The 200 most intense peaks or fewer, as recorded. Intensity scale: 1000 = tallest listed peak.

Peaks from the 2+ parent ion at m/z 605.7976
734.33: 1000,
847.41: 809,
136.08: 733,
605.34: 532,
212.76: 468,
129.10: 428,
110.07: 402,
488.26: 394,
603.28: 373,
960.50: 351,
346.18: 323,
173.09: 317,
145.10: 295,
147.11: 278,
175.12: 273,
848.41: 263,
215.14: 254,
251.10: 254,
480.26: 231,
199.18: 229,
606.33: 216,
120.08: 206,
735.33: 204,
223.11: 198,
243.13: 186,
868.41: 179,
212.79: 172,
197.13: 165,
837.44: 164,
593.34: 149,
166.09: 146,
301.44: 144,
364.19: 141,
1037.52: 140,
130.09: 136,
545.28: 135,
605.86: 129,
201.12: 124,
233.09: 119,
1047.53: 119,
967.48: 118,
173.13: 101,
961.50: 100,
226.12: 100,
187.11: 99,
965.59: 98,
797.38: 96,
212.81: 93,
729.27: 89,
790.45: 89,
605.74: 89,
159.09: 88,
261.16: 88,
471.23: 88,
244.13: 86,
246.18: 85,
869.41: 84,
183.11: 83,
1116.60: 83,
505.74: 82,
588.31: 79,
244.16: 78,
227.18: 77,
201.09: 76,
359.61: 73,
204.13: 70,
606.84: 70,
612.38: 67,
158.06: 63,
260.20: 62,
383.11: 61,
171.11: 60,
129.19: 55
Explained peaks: 175.12: y1 +R, 488.26: y5, 603.28: y6 +D, 734.33: y7 +M, 847.41: y8 +I, 960.50: y9 +I, 1047.53: y10 +S, 251.10: b2 +YS, 364.19: b3 +I, 471.23: y5-NH3, 233.09: b2-H2O, 346.18: b3-H2O, 223.11: a2, 173.13: int(SI-CO), 183.11: int(SI-H2O), 199.18: int(II-CO), 201.12: int(SI), 227.18: int(II), 136.08: immonium Y, 735.33: y7 M+1, 848.41: y8 M+1, 961.50: y9 M+1
Rank 1: YSIIMDNGAAR
Posterior probability: 99%
Next best: none
Formula: C51H83N15O17S
Theoretical neutral mass: 1209.5812 Da
Mass error: -0.5 ppm
Share of listed intensity explained: 45%
Backbone bonds with an ion: 7 of 10
Order not shown by the fragments: N7-A10

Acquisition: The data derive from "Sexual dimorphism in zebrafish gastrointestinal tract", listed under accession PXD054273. Sample from Danio rerio. Protease used: trypsin. How were the spectra acquired? On Q Exactive HF, using HCD.